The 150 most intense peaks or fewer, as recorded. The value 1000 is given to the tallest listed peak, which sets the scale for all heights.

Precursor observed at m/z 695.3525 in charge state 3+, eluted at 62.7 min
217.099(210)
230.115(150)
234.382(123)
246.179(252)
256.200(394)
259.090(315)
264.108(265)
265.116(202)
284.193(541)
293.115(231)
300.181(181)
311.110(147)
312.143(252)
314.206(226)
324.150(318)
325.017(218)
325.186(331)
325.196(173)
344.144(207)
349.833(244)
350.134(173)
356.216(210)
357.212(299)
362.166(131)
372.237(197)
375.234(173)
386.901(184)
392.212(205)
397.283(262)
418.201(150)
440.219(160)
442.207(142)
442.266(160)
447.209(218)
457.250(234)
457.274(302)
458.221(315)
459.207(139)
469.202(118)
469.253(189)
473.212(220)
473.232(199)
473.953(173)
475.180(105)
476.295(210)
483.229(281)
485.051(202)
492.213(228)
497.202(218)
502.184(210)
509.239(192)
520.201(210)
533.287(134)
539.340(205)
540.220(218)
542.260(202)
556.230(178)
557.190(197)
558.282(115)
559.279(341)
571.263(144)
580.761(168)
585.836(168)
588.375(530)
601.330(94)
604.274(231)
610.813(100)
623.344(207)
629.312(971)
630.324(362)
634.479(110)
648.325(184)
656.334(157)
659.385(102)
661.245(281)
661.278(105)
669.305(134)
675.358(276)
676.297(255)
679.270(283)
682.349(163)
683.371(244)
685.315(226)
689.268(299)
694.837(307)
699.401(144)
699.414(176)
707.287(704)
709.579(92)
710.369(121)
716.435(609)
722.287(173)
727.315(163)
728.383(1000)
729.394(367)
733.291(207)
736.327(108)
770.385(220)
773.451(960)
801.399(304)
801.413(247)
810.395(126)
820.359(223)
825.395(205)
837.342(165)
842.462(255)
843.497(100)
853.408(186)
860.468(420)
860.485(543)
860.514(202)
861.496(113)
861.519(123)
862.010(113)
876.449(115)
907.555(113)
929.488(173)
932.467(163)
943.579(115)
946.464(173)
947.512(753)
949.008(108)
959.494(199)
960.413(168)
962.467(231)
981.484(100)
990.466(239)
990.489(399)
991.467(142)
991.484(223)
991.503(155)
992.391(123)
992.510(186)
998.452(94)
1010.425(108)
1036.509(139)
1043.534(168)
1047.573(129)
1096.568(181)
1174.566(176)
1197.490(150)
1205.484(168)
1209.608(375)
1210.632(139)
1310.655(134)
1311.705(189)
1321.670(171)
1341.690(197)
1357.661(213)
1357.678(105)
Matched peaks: 246.179 = y_2 | 588.375 = y_5 | 716.435 = y_6 | 773.451 = y_7 | 860.485 = y_8 | 947.512 = y_9 | 1209.608 = y_11 | 284.193 = b_2 | 629.312 = b_5 | 728.383 = b_6 | 990.489 = b_8 | 357.212 = y_3-NH3 | 457.274 = y_4-H2O | 699.414 = y_6-NH3 | 842.462 = y_8-H2O | 929.488 = y_9-H2O | 710.369 = b_6-H2O | 256.200 = a_2 | 350.134 = int. DFS | 442.266 = int. ITQV | 459.207 = int. LSEE | 497.202 = int. FDFS | 509.239 = int. VFDF | 861.496 = y_8 iso1 | 991.484 = b_8 iso1
Call: (+57.02)-LLSEEVFDFSSGQITQVK
Probability: 0.70

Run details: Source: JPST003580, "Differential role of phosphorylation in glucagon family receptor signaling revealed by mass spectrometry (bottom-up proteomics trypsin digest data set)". Source organism: Homo sapiens. Sample details: strain: FreeStyle 293-F; material: cells; treatment: vehicle (DMSO); time: 10 min. The proteins were cleaved with trypsin.